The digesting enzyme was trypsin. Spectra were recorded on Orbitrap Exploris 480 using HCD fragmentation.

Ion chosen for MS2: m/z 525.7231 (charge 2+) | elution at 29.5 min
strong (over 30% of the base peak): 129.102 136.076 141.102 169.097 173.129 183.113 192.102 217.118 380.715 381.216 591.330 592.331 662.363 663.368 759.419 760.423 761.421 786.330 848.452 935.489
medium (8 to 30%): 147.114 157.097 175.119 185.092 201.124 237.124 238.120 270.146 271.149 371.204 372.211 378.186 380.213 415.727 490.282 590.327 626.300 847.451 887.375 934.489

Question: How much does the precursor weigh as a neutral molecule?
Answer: Multiplying (m/z − 1.00728) by 2 gives a neutral mass of 1049.432 Da.

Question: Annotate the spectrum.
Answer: y1-H2O at 129.102, immonium Y at 136.076, y1 at 147.114, y2-NH3 at 201.124, a2 at 237.124, y3 at 378.186, y5 at 626.300, y6 at 786.330, y7 at 887.375

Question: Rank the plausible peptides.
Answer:
1) YTC[+57.0215]TFC[+57.0215]AK 99%